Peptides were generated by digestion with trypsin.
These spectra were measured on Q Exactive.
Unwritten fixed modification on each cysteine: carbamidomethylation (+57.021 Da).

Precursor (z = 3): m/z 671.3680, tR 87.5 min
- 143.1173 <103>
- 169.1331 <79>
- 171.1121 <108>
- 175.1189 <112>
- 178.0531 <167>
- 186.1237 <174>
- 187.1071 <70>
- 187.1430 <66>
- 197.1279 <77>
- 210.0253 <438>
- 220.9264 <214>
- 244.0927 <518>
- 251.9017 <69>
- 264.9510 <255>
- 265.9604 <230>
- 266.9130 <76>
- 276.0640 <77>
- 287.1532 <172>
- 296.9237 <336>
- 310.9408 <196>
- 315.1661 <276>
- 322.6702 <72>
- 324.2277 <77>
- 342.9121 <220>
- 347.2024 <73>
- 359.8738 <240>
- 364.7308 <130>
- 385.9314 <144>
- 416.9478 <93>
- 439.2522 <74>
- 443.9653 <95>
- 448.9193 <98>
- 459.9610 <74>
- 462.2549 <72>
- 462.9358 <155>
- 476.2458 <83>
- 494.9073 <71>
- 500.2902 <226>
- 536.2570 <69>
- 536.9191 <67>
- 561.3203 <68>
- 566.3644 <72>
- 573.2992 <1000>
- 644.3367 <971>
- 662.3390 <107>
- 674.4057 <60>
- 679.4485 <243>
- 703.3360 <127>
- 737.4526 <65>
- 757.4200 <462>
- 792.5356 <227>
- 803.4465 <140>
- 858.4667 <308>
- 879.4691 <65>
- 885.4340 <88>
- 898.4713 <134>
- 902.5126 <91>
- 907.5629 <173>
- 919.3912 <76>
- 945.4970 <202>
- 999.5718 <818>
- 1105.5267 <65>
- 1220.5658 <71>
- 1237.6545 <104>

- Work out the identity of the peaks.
  573.2992 [y_5], 644.3367 [y_6], 757.4200 [y_7], 858.4667 [y_8], 679.4485 [b_7], 792.5356 [b_8], 945.4970 [y_9], 907.5629 [b_9], 287.1532 [y_5^2+], 175.1189 [y_1], 171.1121 [b_2], 1237.6545 [b_12-18], 143.1173 [a_2], 476.2458 [y_4], 324.2277 [internal PLL], 347.2024 [y_3], 566.3644 [b_6], 322.6702 [y_6^2+], 1220.5658 [y_11], 1105.5267 [y_10]

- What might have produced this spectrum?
  VAGKPLLIDCSTIAPETAR
Confidence: 99%

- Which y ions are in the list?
  y1, y3, y4, y5, y6, y7, y8, y9, y10 and y11.

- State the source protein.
  3-hydroxyisobutyrate dehydrogenase (mmsB, P28811), residues 85 to 103.

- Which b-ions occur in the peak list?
  b2, b6, b7, b8 and b9.

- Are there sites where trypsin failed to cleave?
  None.